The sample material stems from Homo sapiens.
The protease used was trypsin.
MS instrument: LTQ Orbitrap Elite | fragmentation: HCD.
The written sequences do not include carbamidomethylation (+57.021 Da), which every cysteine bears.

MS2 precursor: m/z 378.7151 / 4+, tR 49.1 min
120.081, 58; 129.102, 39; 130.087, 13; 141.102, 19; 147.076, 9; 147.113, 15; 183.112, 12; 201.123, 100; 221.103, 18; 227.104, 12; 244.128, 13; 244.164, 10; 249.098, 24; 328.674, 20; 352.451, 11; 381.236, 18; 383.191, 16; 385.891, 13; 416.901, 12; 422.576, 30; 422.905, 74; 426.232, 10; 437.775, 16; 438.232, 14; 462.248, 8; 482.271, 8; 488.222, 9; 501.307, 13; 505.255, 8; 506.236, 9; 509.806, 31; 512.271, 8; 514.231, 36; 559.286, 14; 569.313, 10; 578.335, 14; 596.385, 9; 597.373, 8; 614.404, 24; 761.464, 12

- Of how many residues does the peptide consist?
  Residue count: 13.

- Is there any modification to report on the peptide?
  No, there is none to report.

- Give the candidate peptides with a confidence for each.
  DLQHGSLFLRTPK (99%)

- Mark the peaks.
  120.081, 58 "immonium F"; 129.102, 39 "y1-H2O"; 130.087, 13 "y1-NH3"; 141.102, 19 "?"; 147.076, 9 "?"; 147.113, 15 "y1"; 183.112, 12 "?"; 201.123, 100 "a2"; 221.103, 18 "?"; 227.104, 12 "?"; 244.128, 13 "?"; 244.164, 10 "y2"; 249.098, 24 "?"; 328.674, 20 "?"; 352.451, 11 "?"; 381.236, 18 "y6(2+)"; 383.191, 16 "?"; 385.891, 13 "y10(3+)"; 416.901, 12 "?"; 422.576, 30 "?"; 422.905, 74 "?"; 426.232, 10 "?"; 437.775, 16 "y7(2+)"; 438.232, 14 "?"; 462.248, 8 "?"; 482.271, 8 "?"; 488.222, 9 "?"; 501.307, 13 "y4"; 505.255, 8 "?"; 506.236, 9 "?"; 509.806, 31 "y9(2+)"; 512.271, 8 "?"; 514.231, 36 "?"; 559.286, 14 "?"; 569.313, 10 "?"; 578.335, 14 "y10(2+)"; 596.385, 9 "y5-H2O"; 597.373, 8 "y5-NH3"; 614.404, 24 "y5"; 761.464, 12 "y6"

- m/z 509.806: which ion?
  m/z 509.806: y9(2+), the last 9 residues (GSLFLRTPK), charge 2+.

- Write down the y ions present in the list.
  y1, y2, y4, y5, y6, y7, y9 and y10.

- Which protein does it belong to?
  L-lactate dehydrogenase A chain (LDHA, P00338), residues 64 to 76.